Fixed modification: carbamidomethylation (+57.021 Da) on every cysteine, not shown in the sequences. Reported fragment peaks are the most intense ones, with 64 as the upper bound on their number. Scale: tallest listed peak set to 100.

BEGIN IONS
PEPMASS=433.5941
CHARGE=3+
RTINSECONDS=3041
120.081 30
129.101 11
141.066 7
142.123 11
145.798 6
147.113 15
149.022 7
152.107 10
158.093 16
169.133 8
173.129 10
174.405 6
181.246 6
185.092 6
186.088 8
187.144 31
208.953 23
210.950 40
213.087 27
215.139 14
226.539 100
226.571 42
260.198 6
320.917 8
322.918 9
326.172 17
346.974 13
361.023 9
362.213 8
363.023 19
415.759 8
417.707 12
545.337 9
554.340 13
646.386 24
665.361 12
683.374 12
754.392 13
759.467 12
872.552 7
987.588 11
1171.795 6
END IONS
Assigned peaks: 147.11 [y1 +K]; 545.34 [y4 +IER]; 646.39 [y5 +T]; 759.47 [y6 +L]; 872.55 [y7 +L]; 987.59 [y8 +D]; 362.21 [y9 3+ +P]; 215.14 [b2 +LT]; 129.10 [y1-H2O]; 187.14 [a2]
Assignment: LTPDLLTIERK
How sure: 99%
Also possible: nothing close
Modifications: none
Elemental formula: C58H103N15O18
Calculated mass: 1297.7606 Da
Error: -0.1 ppm
Intensity explained: 21%
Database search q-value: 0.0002

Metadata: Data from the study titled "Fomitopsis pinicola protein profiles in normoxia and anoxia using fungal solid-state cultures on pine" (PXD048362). The sample under study is from Fomitopsis pinicola. Peptides were generated by digestion with trypsin. MS instrument: Orbitrap Exploris 480.